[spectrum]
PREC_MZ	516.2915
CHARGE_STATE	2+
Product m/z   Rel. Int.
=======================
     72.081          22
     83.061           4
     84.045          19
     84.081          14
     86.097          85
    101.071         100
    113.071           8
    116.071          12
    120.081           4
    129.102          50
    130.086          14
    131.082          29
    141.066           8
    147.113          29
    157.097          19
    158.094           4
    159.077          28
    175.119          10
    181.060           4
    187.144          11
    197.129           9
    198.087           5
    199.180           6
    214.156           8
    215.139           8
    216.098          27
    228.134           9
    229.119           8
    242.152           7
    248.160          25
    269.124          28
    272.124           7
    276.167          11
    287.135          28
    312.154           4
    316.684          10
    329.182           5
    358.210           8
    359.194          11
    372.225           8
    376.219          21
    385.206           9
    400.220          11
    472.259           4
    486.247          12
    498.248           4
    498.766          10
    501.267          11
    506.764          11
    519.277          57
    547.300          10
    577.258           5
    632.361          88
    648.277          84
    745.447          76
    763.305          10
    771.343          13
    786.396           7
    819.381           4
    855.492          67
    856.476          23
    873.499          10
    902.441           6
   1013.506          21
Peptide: ASQLLE[+14.0157]QTK
Match confidence: 90%
Precursor error: +2.5 ppm | Matched intensity: 73% | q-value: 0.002 | Neutral mass: 1030.568 Da | Stretches of unproven order: A1-S2
Ions assigned:
ion	m/z
y1 +K	147.11
y2 +T	248.16
y3 +Q	376.22
y4 +E[+14.0157]	519.28
y5 +L	632.36
y5^2+	316.68
y6 +L	745.45
y7 +Q	873.50
b2 +AS	159.08
b3 +Q	287.14
b4 +L	400.22
y1-H2O	129.10
y1-NH3	130.09
y3-H2O	358.21
y3-NH3	359.19
y4-H2O	501.27
y7-H2O	855.49
y7-NH3	856.48
y8-NH3^2+	472.26
b2-H2O	141.07
b3-H2O	269.12
a2	131.08
a4	372.23
int(SQ-H2O)	198.09
int(QL-CO)	214.16
int(SQ)	216.10
int(QL)	242.15
int(E[+14.0157]Q)	272.12
int(SQL)	329.18
int(LE[+14.0157]Q)	385.21
immonium Q-NH3	84.05
immonium K-NH3	84.08
immonium L/I	86.10
immonium Q	101.07

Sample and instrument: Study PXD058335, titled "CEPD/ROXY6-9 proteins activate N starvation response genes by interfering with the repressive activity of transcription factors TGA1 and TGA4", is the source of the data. The sample originates from Arabidopsis thaliana. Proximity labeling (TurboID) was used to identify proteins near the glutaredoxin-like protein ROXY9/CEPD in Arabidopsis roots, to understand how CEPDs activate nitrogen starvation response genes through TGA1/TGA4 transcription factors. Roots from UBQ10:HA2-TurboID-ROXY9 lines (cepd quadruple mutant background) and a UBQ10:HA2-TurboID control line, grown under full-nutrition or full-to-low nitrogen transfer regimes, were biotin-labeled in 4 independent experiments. Sample details: strain: Col-0; material: root; treatment: biotin 150 µM, 1 h; extract: streptavidin pull-down of biotinylated proteins. The sample was digested using trypsin. Instrument: Q Exactive HF. Fragment m/z values are singly charged equivalents where a charge could be assigned, and as recorded otherwise.